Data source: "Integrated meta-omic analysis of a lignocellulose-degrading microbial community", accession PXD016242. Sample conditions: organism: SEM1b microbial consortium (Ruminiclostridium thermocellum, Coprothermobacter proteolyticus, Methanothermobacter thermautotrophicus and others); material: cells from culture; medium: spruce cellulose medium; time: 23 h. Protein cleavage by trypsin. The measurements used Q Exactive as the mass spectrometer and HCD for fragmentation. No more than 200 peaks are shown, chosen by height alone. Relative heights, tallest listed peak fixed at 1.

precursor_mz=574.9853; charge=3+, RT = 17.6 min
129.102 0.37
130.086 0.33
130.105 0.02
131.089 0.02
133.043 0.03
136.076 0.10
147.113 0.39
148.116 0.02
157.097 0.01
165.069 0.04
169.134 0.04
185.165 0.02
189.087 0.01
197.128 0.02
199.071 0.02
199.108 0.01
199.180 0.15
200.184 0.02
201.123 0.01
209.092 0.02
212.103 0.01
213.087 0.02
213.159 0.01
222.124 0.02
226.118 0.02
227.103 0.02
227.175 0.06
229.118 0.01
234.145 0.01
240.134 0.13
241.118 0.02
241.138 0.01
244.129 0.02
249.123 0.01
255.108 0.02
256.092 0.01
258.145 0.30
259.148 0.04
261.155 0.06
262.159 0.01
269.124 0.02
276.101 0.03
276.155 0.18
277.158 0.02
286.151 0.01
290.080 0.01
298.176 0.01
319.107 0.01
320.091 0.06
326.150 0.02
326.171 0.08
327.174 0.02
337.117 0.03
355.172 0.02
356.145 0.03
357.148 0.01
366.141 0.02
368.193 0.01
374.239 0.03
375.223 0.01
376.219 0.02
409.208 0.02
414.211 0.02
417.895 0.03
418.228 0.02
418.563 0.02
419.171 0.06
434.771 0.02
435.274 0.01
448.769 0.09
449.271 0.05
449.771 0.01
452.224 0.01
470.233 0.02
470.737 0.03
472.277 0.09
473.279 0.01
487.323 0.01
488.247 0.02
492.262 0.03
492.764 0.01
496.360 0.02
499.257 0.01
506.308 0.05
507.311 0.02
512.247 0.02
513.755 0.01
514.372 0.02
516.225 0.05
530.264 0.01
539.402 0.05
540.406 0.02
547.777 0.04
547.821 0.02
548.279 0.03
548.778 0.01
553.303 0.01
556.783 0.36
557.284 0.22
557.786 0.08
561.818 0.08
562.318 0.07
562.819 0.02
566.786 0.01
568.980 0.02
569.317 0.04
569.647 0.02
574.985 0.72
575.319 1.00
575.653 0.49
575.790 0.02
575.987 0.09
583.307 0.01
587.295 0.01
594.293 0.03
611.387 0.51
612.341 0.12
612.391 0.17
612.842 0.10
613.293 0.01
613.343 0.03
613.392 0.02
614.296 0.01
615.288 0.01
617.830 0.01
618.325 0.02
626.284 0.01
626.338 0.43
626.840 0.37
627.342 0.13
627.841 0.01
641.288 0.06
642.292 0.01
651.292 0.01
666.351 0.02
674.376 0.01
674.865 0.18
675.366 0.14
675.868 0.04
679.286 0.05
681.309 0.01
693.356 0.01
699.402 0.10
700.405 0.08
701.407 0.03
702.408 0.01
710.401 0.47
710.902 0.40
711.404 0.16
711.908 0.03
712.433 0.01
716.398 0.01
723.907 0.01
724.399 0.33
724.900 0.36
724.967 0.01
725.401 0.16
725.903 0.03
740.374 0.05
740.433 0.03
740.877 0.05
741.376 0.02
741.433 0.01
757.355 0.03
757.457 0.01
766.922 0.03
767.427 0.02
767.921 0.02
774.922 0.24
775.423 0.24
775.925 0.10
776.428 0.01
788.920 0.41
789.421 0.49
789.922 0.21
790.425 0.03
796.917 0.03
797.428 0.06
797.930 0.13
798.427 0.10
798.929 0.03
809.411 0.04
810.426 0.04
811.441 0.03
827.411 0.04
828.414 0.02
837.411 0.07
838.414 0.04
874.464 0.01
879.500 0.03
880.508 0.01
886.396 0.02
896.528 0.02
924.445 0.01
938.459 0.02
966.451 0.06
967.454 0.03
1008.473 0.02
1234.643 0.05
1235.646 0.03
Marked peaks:
129.10: y(1)-H2O
130.09: y(1)-NH3
130.11: y(1)-H2O iso1
131.09: y(1)-NH3 iso1
147.11: y(1)
148.12: y(1) iso1
169.13: int(PV-CO)
197.13: int(PV)
199.11: int(PE-CO)
199.18: a(2)
200.18: a(2) iso1
201.12: int(VE-CO)
209.09: int(PE-H2O)
227.10: int(PE)
227.18: b(2)
229.12: int(VE)
258.15: y(2)-H2O
259.15: y(2)-H2O iso1
276.16: y(2)
277.16: y(2) iso1
286.15: int(ER)
326.17: int(EPV)
327.17: int(EPV) iso1
356.15: int(PEE)
357.15: int(PEE) iso1
375.22: y(3)
414.21: y(7) 2+
448.77: b(7) 2+
449.27: b(7) 2+ iso1
449.77: b(7) 2+ iso2
472.28: y(4)
473.28: y(4) iso1
492.26: y(8) 2+
492.76: y(8) 2+ iso1
496.36: b(4)
512.25: int(ERPE)
547.78: y(9)-H2O 2+
548.28: y(9)-H2O 2+ iso1
548.78: y(9)-H2O 2+ iso2
553.30: b(9)-NH3 2+
556.78: y(9) 2+
557.28: y(9) 2+ iso1
557.79: y(9) 2+ iso2
561.82: b(9) 2+
562.32: b(9) 2+ iso1
562.82: b(9) 2+ iso2
568.98: prec-H2O 3+
569.32: prec-H2O 3+ iso1
569.65: prec-H2O 3+ iso2
574.99: prec 3+
575.32: prec 3+ iso1
575.65: prec 3+ iso2
575.99: prec 3+ iso3
583.31: y(5)-H2O
611.39: b(5)
612.39: b(5) iso1
614.30: y(10) 2+
617.83: b(10)-NH3 2+
626.34: b(10) 2+
626.84: b(10) 2+ iso1
627.34: b(10) 2+ iso2
627.84: b(10) 2+ iso3
666.35: b(11)-NH3 2+
674.87: b(11) 2+
675.37: b(11) 2+ iso1
675.87: b(11) 2+ iso2
681.31: int(PEEPVE)
712.43: a(6)
724.40: b(12) 2+
724.90: b(12) 2+ iso1
725.40: b(12) 2+ iso2
725.90: b(12) 2+ iso3
740.37: y(12)-NH3 2+
740.43: b(6)
740.88: y(12)-NH3 2+ iso1
741.38: y(12)-NH3 2+ iso2
741.43: b(6) iso1
788.92: b(13) 2+
789.42: b(13) 2+ iso1
789.92: b(13) 2+ iso2
790.43: b(13) 2+ iso3
796.92: y(13)-NH3 2+
809.41: y(7)-H2O
827.41: y(7)
828.41: y(7) iso1
879.50: b(7)-NH3
880.51: b(7)-NH3 iso1
896.53: b(7)
1234.64: b(10)-NH3
1235.65: b(10)-NH3 iso1
Proposed sequence: IILRDERPEEPVEK (99%)
Modified residues: none | Molecular formula: C75H127N21O25 | Precursor mass error: +1.7 ppm | Intensity explained: 69% | Species: Acetivibrio thermocellus | Precursor neutral mass: 1721.934 Da
Likely co-fragmented peptide: GDM[+15.9949]QPDIINK (2+, m/z 573.78): y(2) 261.16, b(3) 320.09, y(3) 374.24, y(4) 487.32, y(6) 699.40, b(8) 886.40